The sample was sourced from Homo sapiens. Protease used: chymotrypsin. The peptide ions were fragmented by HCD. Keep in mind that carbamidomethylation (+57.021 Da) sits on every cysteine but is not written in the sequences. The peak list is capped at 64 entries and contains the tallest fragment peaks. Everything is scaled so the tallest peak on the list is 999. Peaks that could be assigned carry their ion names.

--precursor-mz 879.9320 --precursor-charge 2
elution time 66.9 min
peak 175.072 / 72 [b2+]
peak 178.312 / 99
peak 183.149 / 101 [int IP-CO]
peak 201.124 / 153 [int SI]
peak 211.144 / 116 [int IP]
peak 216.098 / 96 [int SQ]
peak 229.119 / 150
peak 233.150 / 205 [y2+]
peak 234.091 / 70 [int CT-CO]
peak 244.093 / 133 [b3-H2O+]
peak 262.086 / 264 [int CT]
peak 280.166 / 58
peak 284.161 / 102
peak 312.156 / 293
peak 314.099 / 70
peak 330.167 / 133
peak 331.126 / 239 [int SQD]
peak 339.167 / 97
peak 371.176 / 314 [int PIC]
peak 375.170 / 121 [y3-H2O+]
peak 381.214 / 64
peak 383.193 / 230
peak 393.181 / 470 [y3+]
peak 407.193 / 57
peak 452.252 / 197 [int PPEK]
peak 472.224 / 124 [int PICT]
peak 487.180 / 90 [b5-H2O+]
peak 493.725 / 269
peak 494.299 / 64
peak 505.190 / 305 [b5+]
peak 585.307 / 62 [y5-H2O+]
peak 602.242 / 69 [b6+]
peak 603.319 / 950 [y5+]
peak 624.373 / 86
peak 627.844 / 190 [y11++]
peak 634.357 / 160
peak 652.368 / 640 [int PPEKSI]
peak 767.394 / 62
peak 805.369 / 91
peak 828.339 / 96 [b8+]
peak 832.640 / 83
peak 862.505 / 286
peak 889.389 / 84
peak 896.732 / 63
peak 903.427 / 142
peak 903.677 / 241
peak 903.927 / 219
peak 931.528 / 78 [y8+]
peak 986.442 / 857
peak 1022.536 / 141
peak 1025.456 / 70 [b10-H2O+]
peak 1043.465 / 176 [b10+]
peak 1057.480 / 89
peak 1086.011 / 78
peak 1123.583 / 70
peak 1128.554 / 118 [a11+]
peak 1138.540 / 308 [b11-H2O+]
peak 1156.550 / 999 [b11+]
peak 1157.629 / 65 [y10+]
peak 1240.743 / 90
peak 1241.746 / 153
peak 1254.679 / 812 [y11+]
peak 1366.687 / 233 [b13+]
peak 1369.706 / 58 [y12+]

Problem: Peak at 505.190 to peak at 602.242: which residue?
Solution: The step is 97.052; proline (P) has residue mass 97.053 and matches it.

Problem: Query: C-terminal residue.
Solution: Leucine or isoleucine, i.e. L/I.

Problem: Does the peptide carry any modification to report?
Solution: No reportable modification.

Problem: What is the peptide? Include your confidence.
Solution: SSSQDPPEKSIPICTL (prob. 0.99)